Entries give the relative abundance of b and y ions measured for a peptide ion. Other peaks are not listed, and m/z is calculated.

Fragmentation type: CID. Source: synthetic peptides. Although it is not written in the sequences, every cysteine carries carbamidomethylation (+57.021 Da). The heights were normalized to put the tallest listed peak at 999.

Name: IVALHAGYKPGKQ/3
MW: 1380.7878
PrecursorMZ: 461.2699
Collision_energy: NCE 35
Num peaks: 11
213.160 260 b(2)
284.197 40 b(3)
424.735 40 y(8)++
429.246 80 y(4)
493.264 280 y(9)++
549.806 240 y(10)++
585.325 999 y(11)++
618.367 120 b(12)++
634.859 320 y(12)++
777.425 40 y(7)
848.462 40 y(8)

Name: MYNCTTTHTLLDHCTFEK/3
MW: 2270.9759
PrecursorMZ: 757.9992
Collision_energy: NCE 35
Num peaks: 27
295.111 40 b(2)
409.154 30 b(3)
411.184 50 y(6)++
468.698 10 y(7)++
524.271 10 y(4)
525.240 20 y(8)++
569.185 20 b(4)
612.263 10 b(10)++
632.306 30 y(10)++
684.302 30 y(5)
700.835 30 y(11)++
751.359 10 y(12)++
794.848 20 b(13)++
801.883 120 y(13)++
821.361 70 y(6)
852.406 230 y(14)++
925.387 20 b(15)++
932.422 300 y(15)++
936.388 70 y(7)
989.443 999 y(16)++
998.921 20 b(16)++
1049.472 60 y(8)
1063.442 80 b(17)++
1070.975 250 y(17)++
1162.556 10 y(9)
1263.604 10 y(10)
1451.629 20 b(12)

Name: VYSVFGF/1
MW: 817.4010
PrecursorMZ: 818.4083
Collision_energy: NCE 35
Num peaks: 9
263.139 110 b(2)
350.171 130 b(3)
370.176 410 y(3)
449.239 330 b(4)
469.245 230 y(4)
556.277 310 y(5)
596.308 769 b(5)
653.329 999 b(6)
719.340 30 y(6)

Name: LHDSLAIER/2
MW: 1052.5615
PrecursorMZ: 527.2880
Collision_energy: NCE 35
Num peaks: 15
175.119 20 y(1)
251.150 430 b(2)
304.162 30 y(2)
366.177 100 b(3)
417.246 40 y(3)
453.209 30 b(4)
470.746 789 y(8)++
488.283 130 y(4)
566.293 50 b(5)
601.367 70 y(5)
637.330 40 b(6)
688.399 260 y(6)
750.414 30 b(7)
803.426 999 y(7)
879.457 30 b(8)

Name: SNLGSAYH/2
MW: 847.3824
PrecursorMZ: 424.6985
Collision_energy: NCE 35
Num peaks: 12
156.077 21 y(1)
202.082 599 b(2)
315.166 389 b(3)
319.140 42 y(2)
324.161 74 y(6)++
372.188 53 b(4)
381.182 32 y(7)++
390.177 116 y(3)
459.220 21 b(5)
477.209 252 y(4)
534.231 999 y(5)
647.315 568 y(6)

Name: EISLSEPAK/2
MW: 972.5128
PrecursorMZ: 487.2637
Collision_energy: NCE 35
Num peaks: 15
147.113 20 y(1)
243.134 100 b(2)
315.203 490 y(3)
330.166 20 b(3)
366.200 230 y(7)++
422.742 20 y(8)++
443.250 40 b(4)
444.245 360 y(4)
530.282 40 b(5)
531.277 999 y(5)
644.361 100 y(6)
659.325 30 b(6)
731.393 410 y(7)
827.415 20 b(8)
844.477 10 y(8)